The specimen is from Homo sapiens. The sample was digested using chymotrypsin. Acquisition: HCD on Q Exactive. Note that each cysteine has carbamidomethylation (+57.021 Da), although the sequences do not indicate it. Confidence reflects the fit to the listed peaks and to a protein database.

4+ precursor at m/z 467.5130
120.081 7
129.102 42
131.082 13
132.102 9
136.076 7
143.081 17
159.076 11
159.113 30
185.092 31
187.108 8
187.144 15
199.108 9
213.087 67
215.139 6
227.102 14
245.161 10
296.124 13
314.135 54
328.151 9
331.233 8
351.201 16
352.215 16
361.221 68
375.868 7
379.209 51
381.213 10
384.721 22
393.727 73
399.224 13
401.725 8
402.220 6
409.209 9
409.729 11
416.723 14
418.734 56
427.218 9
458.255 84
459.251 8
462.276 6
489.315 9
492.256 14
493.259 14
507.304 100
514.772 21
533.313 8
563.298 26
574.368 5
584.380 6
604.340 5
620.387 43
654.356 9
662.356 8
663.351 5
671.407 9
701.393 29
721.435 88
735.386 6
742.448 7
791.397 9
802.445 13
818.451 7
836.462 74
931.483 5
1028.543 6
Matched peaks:
* 489.315 = y4
* 245.161 = y4++
* 604.340 = y5
* 701.393 = y6
* 351.201 = y6++
* 802.445 = y7
* 401.725 = y7++
* 931.483 = y8
* 1028.543 = y9
* 514.772 = y9++
* 563.298 = y10++
* 375.868 = y10+++
* 159.076 = b2
* 671.407 = b7
* 742.448 = b8
* 131.082 = a2
Sequences that fit:
- ASASIKIAPPETPDSKVR (confidence 0.90)
PTMs: none
Elemental formula: C81H139N23O27
Calculated mass: 1866.0211 Da
Precursor error: +1.0 ppm
Backbone bonds with an ion: 9 of 17